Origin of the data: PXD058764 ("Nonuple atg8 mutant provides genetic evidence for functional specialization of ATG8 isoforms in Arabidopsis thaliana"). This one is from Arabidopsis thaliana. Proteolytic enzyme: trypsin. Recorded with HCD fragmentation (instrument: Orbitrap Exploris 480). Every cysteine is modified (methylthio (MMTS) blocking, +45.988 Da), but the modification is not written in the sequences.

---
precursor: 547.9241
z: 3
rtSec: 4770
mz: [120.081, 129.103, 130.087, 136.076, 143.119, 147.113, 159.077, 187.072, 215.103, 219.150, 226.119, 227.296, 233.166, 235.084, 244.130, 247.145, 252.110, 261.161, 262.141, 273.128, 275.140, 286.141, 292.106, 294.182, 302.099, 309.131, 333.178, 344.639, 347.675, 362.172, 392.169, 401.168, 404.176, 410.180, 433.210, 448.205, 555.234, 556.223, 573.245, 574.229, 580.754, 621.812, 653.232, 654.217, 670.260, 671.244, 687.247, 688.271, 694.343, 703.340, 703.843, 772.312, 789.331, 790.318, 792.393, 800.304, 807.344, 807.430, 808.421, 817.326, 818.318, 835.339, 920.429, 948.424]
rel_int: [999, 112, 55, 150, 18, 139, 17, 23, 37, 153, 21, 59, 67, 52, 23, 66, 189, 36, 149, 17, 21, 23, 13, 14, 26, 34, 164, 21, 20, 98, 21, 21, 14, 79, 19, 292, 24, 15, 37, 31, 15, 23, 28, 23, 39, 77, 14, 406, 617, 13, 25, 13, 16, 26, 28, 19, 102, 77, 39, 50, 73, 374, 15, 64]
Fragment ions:
* 120.081 = immonium F
* 694.343 = y6
* 688.271 = b6
* 835.339 = b7
* 448.205 = y4
* 252.110 = b2
* 333.178 = y3
* 219.150 = FV-CO internal
* 136.076 = immonium Y
* 262.141 = y2
* 147.113 = y1
* 129.103 = y1-H2O
* 807.344 = a7
* 362.172 = FVD internal
* 410.180 = b4
* 807.430 = y7
* 671.244 = b6-NH3
* 818.318 = b7-NH3
* 233.166 = FI-CO internal
* 247.145 = FV internal
* 948.424 = b8
* 130.087 = y1-NH3
* 235.084 = b2-NH3
* 817.326 = b7-H2O
* 670.260 = b6-H2O
* 573.245 = b5
* 215.103 = VD internal
* 261.161 = FI internal
* 309.131 = b3
* 302.099 = DAD internal
* 555.234 = b5-H2O
* 187.072 = DA internal
* 244.130 = y2-H2O
* 286.141 = VDA internal
* 344.639 = b6²⁺
* 392.169 = b4-H2O
* 401.168 = VDAD internal
* 347.675 = y6²⁺
* 433.210 = FVDA internal
* 159.077 = GT internal
* 920.429 = a8
* 292.106 = b3-NH3
Proposed sequence: NHGTYDFIFVDADK
Confidence in the match: firm, 99%
Could also be: nothing close
PTMs: none | Theoretical neutral mass: 1640.7471 Da | Explained intensity: 91% | From protein: Caffeoyl-CoA O-methyltransferase 1 (CCOAOMT1, O49499) | Position in protein: 165-178 | Observed mass: 1640.750 Da